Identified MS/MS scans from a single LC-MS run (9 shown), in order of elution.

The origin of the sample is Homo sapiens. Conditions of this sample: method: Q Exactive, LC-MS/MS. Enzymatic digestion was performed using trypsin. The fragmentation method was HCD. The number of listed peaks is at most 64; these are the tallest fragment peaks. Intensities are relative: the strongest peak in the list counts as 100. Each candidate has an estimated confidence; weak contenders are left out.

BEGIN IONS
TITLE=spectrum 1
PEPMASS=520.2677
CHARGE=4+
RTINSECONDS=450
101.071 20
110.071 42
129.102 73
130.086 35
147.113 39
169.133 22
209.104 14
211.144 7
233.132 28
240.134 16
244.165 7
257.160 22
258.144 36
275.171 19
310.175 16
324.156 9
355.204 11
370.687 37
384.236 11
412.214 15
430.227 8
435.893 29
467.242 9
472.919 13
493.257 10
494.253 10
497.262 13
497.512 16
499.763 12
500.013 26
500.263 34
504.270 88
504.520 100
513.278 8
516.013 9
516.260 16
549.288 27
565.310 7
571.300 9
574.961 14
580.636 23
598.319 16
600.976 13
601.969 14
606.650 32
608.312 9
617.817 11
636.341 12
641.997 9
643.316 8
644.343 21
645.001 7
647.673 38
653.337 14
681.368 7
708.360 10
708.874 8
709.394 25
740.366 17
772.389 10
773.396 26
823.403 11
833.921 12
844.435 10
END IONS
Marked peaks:
147.113 → y1 +K
275.171 → y2 +Q
598.319 → y5 +PPE
549.288 → y9++
617.817 → y10++ +H
412.214 → y10+++
653.337 → y11++ +A
435.893 → y11+++
606.650 → y15+++
644.343 → y16+++ +L
773.396 → b6
844.435 → b7 +A
494.253 → b12+++
601.969 → b15+++ +PPE
129.102 → y1-H2O
130.086 → y1-NH3
257.160 → y2-H2O
258.144 → y2-NH3
708.360 → y6-H2O
709.394 → b6-CH4SO
233.132 → a2
504.270 → prec-CH4SO++++
516.013 → prec-NH3++++
324.156 → int. PPE
513.278 → int. QRID
101.071 → imm(Q)
110.071 → imm(H)
504.520 → prec-CH4SO++++ M+1
516.260 → prec-NH3++++ M+1
Assignment: M[Oxidation]LQRIDAHNTRQPPEQK [near certain]

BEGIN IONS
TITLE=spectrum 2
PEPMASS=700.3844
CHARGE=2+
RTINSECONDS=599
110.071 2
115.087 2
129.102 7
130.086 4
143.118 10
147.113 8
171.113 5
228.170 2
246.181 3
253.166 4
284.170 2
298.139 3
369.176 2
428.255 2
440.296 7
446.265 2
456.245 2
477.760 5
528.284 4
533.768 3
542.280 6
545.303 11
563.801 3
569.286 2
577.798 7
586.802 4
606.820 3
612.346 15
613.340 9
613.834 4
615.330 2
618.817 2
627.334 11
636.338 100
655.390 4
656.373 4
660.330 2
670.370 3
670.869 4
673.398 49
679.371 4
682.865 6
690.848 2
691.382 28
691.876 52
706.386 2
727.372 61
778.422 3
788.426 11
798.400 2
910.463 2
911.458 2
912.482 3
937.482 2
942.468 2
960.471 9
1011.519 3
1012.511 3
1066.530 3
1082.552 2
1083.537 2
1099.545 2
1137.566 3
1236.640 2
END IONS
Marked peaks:
147.113 → y1 +K
246.181 → y2 +V
446.265 → y4 +EA
673.398 → y6 +AR
788.426 → y7 +D
960.471 → y9 +GD
615.330 → y11++ +LR
171.113 → b2 +GI
440.296 → b4 +LR
612.346 → b6 +GD
727.372 → b7 +D
477.760 → b9++ +AR
542.280 → b10++ +E
577.798 → b11++ +A
627.334 → b12++ +V
129.102 → y1-H2O
130.086 → y1-NH3
228.170 → y2-H2O
655.390 → y6-H2O
656.373 → y6-NH3
942.468 → y9-H2O
1099.545 → y10-NH3
606.820 → y11-NH3++
937.482 → b9-NH3
1066.530 → b10-NH3
533.768 → b10-NH3++
1137.566 → b11-NH3
569.286 → b11-NH3++
1236.640 → b12-NH3
618.817 → b12-NH3++
143.118 → a2
691.382 → prec-H2O++
691.876 → prec-NH3++
Assignment: GILRGDDAREAVK [near certain]

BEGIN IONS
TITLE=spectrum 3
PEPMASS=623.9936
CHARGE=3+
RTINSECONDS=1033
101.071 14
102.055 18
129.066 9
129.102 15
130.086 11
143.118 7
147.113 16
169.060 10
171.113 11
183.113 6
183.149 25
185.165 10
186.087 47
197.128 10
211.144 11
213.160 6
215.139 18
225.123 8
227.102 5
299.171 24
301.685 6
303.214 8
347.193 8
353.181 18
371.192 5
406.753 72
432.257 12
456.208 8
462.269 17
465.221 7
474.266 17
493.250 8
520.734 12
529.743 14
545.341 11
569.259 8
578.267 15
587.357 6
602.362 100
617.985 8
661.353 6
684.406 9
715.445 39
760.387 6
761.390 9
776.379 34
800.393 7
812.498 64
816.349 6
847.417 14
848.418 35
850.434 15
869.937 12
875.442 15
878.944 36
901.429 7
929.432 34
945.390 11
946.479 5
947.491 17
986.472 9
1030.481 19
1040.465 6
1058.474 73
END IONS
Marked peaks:
147.113 → y1 +K
303.214 → y2 +R
432.257 → y3 +E
545.341 → y4 +I
602.362 → y5 +G
301.685 → y5++
715.445 → y6 +L
812.498 → y7 +P
406.753 → y7++
850.434 → y15++
878.944 → y16++ +G
171.113 → b2 +LG
800.393 → b8
929.432 → b9 +E
465.221 → b9++
1058.474 → b10 +E
529.743 → b10++
578.267 → b11++ +P
129.102 → y1-H2O
130.086 → y1-NH3
462.269 → y8-H2O++
869.937 → y16-H2O++
1040.465 → b10-H2O
520.734 → b10-H2O++
569.259 → b11-H2O++
143.118 → a2
1030.481 → a10
617.985 → prec-H2O+++
183.149 → int. PL-CO
211.144 → int. PL
227.102 → int. EP
102.055 → imm(E)
Assignment: LGTEREGGEEPLGIERK [near certain]
Probable co-eluting peptide: GQLVSGGVAEEAK [z=2] - b2 186.087, b3 299.171, y3 347.193, y8 760.387, y9 847.417, y10 946.479

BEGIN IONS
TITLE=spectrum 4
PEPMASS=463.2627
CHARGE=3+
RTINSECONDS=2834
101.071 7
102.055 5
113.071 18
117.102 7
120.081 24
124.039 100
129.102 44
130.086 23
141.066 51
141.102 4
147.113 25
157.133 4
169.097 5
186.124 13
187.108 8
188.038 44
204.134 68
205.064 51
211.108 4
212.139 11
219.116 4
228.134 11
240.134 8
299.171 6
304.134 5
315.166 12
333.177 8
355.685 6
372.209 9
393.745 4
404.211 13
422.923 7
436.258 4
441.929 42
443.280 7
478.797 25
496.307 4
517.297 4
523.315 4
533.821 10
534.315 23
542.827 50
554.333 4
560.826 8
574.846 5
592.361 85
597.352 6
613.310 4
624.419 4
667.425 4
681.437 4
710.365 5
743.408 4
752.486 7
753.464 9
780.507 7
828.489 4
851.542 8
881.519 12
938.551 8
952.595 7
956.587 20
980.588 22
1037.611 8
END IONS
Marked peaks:
147.113 → y1 +K
204.134 → y2 +G
333.177 → y3 +E
404.211 → y4 +A
517.297 → y5 +I
393.745 → y7++ +RL
443.280 → y8++ +V
956.587 → y9 +A
478.797 → y9++
542.827 → y10++ +Q
592.361 → y11++ +V
205.064 → b2 +GM[Oxidation]
304.134 → b3 +V
129.102 → y1-H2O
130.086 → y1-NH3
186.124 → y2-H2O
187.108 → y2-NH3
315.166 → y3-H2O
533.821 → y10-H2O++
534.315 → y10-NH3++
141.066 → b2-CH4SO
240.134 → b3-CH4SO
441.929 → prec-CH4SO+++
228.134 → int. VQ
299.171 → int. VQA
101.071 → imm(Q)
102.055 → imm(E)
Assignment: GM[Oxidation]VQAVRLIAEGK [near certain]

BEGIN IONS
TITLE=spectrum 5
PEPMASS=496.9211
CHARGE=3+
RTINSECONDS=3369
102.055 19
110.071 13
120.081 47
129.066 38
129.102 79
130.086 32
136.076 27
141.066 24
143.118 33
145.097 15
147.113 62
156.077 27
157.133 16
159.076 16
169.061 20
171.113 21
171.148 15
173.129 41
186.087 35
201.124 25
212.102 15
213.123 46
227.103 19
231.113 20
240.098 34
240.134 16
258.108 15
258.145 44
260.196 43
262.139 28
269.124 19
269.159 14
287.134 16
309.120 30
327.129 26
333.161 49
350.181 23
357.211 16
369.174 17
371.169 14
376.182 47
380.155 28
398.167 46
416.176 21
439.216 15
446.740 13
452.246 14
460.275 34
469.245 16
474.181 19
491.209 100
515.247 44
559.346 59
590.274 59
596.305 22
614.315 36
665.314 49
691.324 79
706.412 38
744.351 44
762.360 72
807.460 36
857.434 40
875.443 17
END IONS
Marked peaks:
147.113 → y1 +K
262.139 → y2 +D
376.182 → y3 +N
491.209 → y4 +D
590.274 → y5 +V
691.324 → y6 +T
762.360 → y7 +A
875.443 → y8 +L
258.108 → b2 +EQ
416.176 → b4 +SA
515.247 → b5 +V
614.315 → b6 +V
129.102 → y1-H2O
130.086 → y1-NH3
474.181 → y4-NH3
744.351 → y7-H2O
857.434 → y8-H2O
240.098 → b2-H2O
327.129 → b3-H2O
398.167 → b4-H2O
596.305 → b6-H2O
102.055 → a1
141.066 → int. SA-H2O
143.118 → int. AV-CO
159.076 → int. SA
171.113 → int. AV
173.129 → int. TV-CO
201.124 → int. TV
240.134 → int. SAV-H2O
258.145 → int. SAV
269.124 → int. QSA-H2O
287.134 → int. QSA
357.211 → int. SAVV
Assignment: EQSAVVLATVDNDK [near certain]

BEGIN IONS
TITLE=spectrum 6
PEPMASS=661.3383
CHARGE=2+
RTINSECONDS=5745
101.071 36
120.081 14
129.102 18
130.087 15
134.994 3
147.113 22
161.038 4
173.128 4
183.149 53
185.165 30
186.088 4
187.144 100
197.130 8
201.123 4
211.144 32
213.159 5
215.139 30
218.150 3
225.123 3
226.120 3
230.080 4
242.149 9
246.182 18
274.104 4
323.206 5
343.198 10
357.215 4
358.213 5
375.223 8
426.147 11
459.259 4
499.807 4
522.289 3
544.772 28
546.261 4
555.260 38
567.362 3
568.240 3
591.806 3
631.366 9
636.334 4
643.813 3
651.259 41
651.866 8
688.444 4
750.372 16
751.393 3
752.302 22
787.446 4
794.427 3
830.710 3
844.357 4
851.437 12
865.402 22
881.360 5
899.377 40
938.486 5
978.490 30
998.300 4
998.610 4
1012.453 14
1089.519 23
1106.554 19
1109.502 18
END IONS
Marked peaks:
147.113 → y1 +K
246.182 → y2 +V
375.223 → y3 +E
522.289 → y4 +F
636.334 → y5 +N
750.372 → y6 +N
865.402 → y7 +D
978.490 → y8 +L
1106.554 → y9 +Q
215.139 → b2 +TL
343.198 → b3 +Q
129.102 → y1-H2O
130.087 → y1-NH3
357.215 → y3-H2O
1089.519 → y9-NH3
544.772 → y9-H2O++
197.130 → b2-H2O
187.144 → a2
242.149 → int. LQ
101.071 → imm(Q)
120.081 → imm(F)
Assignment: TLQLDNNFEVK at M+1 [very likely]

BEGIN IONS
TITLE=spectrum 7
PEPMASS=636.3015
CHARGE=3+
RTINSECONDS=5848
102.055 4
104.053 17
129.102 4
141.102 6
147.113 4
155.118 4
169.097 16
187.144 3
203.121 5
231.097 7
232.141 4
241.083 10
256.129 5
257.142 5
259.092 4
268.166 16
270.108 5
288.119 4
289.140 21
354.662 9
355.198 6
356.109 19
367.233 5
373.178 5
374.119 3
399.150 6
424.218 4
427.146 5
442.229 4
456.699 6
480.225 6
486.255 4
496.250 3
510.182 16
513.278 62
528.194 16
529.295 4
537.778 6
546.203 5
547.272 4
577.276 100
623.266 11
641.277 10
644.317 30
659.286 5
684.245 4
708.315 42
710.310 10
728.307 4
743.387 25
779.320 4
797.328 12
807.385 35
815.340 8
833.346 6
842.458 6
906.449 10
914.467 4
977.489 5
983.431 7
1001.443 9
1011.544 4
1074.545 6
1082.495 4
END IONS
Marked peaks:
232.141 → y2 +GR
480.225 → y4 +TM[Oxidation]
577.276 → y5 +P
289.140 → y5++
708.315 → y6 +M
354.662 → y6++
807.385 → y7 +V
906.449 → y8 +V
977.489 → y9 +A
1074.545 → y10 +P
537.778 → y10++
259.092 → b2 +EE
374.119 → b3 +D
546.203 → b5 +AT
659.286 → b6 +L
833.346 → b8 +SS
1001.443 → b10 +PA
513.278 → y5-CH4SO
257.142 → y5-CH4SO++
644.317 → y6-CH4SO
743.387 → y7-CH4SO
842.458 → y8-CH4SO
241.083 → b2-H2O
356.109 → b3-H2O
427.146 → b4-H2O
528.194 → b5-H2O
641.277 → b6-H2O
728.307 → b7-H2O
815.340 → b8-H2O
983.431 → b10-H2O
1082.495 → b11-H2O
102.055 → a1
231.097 → a2
141.102 → int. PA-CO
169.097 → int. PA
256.129 → int. SPA
268.166 → int. PAV
270.108 → int. DAT-H2O
288.119 → int. DAT
355.198 → int. SPAV
367.233 → int. PAVV
104.053 → imm(M)
Assignment: EEDATLSSPAVVMPTM[Oxidation]GR [near certain]

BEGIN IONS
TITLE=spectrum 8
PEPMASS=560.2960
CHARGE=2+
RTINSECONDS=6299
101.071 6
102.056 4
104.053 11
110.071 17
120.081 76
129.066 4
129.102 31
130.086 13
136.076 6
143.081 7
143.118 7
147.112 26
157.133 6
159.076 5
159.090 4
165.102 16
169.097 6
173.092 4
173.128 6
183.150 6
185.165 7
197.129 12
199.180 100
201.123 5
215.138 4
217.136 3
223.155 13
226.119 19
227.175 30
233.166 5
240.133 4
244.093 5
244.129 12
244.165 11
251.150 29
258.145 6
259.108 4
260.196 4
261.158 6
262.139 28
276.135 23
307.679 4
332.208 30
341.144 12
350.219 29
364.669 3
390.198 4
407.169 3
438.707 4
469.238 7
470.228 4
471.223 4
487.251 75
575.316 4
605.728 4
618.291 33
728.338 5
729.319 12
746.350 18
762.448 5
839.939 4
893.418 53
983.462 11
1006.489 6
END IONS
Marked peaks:
147.112 → y1 +K
262.139 → y2 +N[Deamidated]
390.198 → y3 +Q
487.251 → y4 +P
244.129 → y4++
618.291 → y5 +M
746.350 → y6 +Q
893.418 → y7 +F
227.175 → b2 +LI
129.102 → y1-H2O
130.086 → y1-NH3
469.238 → y4-H2O
470.228 → y4-NH3
729.319 → y6-NH3
199.180 → a2
226.119 → int. PQ
233.166 → int. IF-CO
244.093 → int. QN[Deamidated]
261.158 → int. IF
276.135 → int. FQ
341.144 → int. PQN[Deamidated]
101.071 → imm(Q)
104.053 → imm(M)
120.081 → imm(F)
Assignment: LIFQMPQN[Deamidated]K [very likely]; else LIFQMPQ[Deamidated]NK [long shot]

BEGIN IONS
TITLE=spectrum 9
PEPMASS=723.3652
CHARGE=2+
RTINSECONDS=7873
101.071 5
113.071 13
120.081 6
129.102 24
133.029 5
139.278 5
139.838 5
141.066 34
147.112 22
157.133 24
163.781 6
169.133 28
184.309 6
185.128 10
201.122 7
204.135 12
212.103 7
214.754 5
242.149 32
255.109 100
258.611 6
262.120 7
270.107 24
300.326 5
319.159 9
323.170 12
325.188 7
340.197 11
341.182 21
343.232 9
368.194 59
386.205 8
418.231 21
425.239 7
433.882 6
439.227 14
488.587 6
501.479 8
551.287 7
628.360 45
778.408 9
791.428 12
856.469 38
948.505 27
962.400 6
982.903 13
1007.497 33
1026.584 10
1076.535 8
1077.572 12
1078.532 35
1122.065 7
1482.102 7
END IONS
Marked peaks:
147.112 → y1 +K
204.135 → y2 +G
319.159 → y3 +D
418.231 → y4 +V
628.360 → y6 +PI
791.428 → y7 +Y
1007.497 → y9 +SE
1078.532 → y10 +A
141.066 → b1 +[Carbamyl]-P
255.109 → b2 +N
368.194 → b3 +L
439.227 → b4 +A
129.102 → y1-H2O
113.071 → a1
340.197 → a3
157.133 → int. LA-CO
185.128 → int. LA
386.205 → int. NLAS
425.239 → int. PIVD
Assignment: [Carbamyl]-PNLASEYPIVDGK [near certain]